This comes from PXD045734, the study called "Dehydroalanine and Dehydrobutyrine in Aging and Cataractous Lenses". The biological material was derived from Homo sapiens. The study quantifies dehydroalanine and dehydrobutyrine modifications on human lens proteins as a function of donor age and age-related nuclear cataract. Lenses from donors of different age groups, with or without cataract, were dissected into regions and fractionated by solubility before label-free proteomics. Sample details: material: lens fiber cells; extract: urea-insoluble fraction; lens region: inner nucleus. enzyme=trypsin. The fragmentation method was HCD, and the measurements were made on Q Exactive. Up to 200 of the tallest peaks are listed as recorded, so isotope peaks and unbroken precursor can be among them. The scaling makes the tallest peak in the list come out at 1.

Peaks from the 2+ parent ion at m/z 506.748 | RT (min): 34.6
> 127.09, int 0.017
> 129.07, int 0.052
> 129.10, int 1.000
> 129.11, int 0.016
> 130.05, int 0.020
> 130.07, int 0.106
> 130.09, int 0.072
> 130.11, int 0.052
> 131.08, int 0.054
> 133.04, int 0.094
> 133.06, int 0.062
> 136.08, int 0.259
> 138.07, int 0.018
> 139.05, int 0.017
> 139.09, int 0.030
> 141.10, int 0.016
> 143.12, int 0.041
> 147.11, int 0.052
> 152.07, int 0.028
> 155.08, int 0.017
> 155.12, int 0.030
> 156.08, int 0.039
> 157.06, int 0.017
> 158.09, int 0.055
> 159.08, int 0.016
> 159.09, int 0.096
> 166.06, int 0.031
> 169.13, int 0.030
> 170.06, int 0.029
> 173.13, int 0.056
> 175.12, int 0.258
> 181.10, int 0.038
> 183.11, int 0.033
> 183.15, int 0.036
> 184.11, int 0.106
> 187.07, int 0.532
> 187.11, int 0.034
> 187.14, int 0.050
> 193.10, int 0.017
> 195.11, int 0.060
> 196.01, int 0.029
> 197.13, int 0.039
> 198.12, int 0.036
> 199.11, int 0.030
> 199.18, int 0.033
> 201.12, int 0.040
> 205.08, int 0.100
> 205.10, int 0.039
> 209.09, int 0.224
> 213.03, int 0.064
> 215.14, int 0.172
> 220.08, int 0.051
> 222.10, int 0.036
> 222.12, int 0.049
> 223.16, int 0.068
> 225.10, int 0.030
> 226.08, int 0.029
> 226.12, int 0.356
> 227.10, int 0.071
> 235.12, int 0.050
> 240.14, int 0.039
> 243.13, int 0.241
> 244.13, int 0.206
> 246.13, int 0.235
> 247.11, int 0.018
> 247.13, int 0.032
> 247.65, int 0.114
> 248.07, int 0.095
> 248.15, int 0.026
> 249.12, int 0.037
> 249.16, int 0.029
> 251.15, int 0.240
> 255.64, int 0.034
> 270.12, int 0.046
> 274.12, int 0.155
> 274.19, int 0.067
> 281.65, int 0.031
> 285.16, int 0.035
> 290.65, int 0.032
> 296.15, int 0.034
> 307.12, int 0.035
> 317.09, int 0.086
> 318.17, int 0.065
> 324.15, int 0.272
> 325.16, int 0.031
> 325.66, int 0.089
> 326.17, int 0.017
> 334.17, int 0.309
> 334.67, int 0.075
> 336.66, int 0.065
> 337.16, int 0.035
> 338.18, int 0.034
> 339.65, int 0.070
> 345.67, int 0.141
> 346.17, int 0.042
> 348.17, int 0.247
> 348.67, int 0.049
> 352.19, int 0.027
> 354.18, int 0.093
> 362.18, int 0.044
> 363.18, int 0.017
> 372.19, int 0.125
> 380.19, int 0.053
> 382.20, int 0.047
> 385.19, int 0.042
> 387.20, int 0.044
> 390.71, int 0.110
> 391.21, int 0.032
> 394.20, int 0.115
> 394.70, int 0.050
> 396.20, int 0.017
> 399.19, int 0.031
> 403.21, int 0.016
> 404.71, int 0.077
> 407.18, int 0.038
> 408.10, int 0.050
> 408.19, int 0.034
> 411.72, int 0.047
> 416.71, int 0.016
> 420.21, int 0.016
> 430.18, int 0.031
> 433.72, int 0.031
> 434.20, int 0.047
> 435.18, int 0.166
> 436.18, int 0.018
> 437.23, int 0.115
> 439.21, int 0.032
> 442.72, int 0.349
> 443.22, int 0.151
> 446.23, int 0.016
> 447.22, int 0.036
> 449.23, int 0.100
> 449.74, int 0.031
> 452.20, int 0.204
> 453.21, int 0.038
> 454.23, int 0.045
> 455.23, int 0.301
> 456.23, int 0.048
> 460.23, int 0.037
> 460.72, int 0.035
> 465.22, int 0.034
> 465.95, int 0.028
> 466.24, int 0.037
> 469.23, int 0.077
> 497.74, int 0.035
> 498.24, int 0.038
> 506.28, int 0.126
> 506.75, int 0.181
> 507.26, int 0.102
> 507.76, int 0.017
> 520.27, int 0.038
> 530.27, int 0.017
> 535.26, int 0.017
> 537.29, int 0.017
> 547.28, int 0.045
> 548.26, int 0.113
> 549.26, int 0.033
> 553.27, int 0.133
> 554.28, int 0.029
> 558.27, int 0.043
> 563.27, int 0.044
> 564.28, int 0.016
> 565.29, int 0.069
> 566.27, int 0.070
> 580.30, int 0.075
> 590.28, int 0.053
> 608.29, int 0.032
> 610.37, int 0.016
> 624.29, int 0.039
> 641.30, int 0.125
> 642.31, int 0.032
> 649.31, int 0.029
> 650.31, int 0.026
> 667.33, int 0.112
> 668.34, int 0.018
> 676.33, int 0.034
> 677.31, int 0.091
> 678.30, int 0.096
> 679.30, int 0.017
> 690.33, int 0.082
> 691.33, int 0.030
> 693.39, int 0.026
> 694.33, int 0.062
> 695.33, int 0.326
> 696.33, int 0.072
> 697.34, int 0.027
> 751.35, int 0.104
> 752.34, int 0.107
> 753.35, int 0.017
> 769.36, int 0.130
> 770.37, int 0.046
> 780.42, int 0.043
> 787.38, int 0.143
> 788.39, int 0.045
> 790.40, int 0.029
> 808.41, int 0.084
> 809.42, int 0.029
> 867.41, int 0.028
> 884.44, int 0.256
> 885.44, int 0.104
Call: DKQWHLEG
Assignment confidence: 0.99
Formula: C45H65N13O14; Matched intensity: 33%; Bond coverage: 7 of 7; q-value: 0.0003; Source protein: Beta-crystallin B1 (CRYBB1, P53674); Location: 234-241; Neutral mass: 1011.481 Da; Specificity: one end was not made by the enzyme
Matched peaks:
- W immonium, 159.09
- y2-18, 187.07
- y2, 205.08
- b2-18, 226.12
- b2-17, 227.10
- b2, 244.13
- y3, 318.17
- b5-17^2+, 339.65
- b5^2+, 348.17
- b5^2+ M+1, 348.67
- b3-18, 354.18
- internal HLE-18, 362.18
- b3, 372.19
- internal HLE, 380.19
- y6^2+, 385.19
- b6-17^2+, 396.20
- b6^2+, 404.71
- internal WHL, 437.23
- y7^2+, 449.23
- y7^2+ M+1, 449.74
- internal QWH, 452.20
- internal QWH M+1, 453.21
- y4, 455.23
- y4 M+1, 456.23
- b7-18^2+, 460.23
- b7^2+, 469.23
- p-18^2+, 497.74
- p-17^2+, 498.24
- p^2+, 506.75
- a4, 530.27
- b4, 558.27
- internal QWHL, 565.29
- internal WHLE, 566.27
- internal KQWH, 580.30
- y5, 641.30
- y5 M+1, 642.31
- a5, 667.33
- a5 M+1, 668.34
- b5-18, 677.31
- b5-17, 678.30
- b5-17 M+1, 679.30
- b5, 695.33
- b5 M+1, 696.33
- b5 M+2, 697.34
- y6-18, 751.35
- y6-17, 752.34
- y6, 769.36
- a6, 780.42
- b6-18, 790.40
- b6, 808.41
- b6 M+1, 809.42